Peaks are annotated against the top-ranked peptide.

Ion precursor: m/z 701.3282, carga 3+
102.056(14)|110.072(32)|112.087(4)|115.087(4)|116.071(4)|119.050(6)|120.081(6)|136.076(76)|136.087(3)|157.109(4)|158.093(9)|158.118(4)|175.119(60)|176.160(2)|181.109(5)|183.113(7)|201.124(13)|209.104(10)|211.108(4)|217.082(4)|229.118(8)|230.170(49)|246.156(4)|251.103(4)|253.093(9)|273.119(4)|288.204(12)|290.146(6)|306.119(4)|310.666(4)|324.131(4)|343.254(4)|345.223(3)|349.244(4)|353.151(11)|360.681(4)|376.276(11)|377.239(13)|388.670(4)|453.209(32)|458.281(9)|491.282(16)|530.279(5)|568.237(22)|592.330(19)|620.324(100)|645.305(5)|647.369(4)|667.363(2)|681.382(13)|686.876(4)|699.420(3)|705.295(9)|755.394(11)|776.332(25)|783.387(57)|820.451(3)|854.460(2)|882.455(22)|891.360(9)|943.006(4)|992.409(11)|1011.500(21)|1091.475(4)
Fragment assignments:
Imm-E 102.056
Imm-H 110.072
Imm-R-NH3 112.087
Imm-F 120.081
Imm-Y 136.076
y1-H2O 157.109
y1-NH3 158.093
y1 175.119
internal-AH-CO 181.109
internal-VT-H2O 183.113
internal-VT 201.124
internal-AH 209.104
internal-VE-H2O 211.108
internal-TD 217.082
internal-VE 229.118
cleaved tag 230.170
internal-HD 253.093
y2-NH3 273.119
y2 290.146
internal-DAH 324.131
a1 349.244
y5^2 353.151
b1 377.239
y6^2 388.670
y3 453.209
b2 491.282
y4 568.237
a3 592.330
b3 620.324
y5 705.295
a4 755.394
y6 776.332
b4 783.387
a5 854.460
b5 882.455
y7 891.360
y8 992.409
b6 1011.500
y9 1091.475
Match: [TMT6plex]-FNEYVEVTDAHDYDR (confidence 99%)
Modifications: a TMT 6/10/11-plex tag on the N-terminus
Elemental formula: C90[13C]4H133N22[15N]O32
Monoisotopic mass: 2100.9592 Da
Precursor error: +1.7 ppm
Cleavages seen: 14 of 14
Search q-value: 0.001
Taxon: Mus musculus
Neutral mass: 2100.963 Da
Order not fixed by the main ion series: none

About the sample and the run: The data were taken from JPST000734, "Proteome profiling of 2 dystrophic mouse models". Origin (species): Mus musculus. Conditions of this sample: strain: C57BL/6 background; material: tibialis anterior muscle; health: mixed: healthy and Duchenne muscular dystrophy models; time: 80 weeks of age; multiplexed genotypes: wild type, mdx, mdx52 (3 mice each); fraction: IEF fraction 21. Cleavage enzyme: trypsin. Spectra from Q Exactive, fragmentation method HCD.